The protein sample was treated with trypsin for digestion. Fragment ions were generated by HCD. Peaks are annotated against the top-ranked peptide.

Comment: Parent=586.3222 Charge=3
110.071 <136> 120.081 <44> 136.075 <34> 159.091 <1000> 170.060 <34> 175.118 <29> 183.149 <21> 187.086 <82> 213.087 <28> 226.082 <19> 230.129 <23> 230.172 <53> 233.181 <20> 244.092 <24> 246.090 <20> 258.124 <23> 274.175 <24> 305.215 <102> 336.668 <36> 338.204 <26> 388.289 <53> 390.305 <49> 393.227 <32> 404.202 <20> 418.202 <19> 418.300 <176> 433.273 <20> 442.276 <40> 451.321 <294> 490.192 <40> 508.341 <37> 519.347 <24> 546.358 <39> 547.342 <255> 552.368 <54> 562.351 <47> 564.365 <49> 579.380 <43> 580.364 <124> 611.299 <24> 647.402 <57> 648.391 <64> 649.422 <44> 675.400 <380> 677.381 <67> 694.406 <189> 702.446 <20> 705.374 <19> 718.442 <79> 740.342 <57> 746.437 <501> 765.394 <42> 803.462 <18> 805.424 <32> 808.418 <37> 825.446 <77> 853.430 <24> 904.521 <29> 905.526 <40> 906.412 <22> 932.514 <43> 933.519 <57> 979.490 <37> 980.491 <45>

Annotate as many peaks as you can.
159.091: immonium W
746.437: b4
675.400: b3
451.321: y1
547.342: b2
694.406: y3
418.300: b1
580.364: y2
305.215: whole tag
718.442: a4
825.446: y4
677.381: y3-NH3
647.402: a3
390.305: a1
562.351: y2-H2O
932.514: b5
808.418: y4-NH3
904.521: a5
244.092: NE internal
519.347: a2
230.129: AW-CO internal
258.124: AW internal
246.090: MN internal
226.082: NE-H2O internal

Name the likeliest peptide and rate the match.
(tmtpro)-LEQAWMNEK(tmtpro) 99%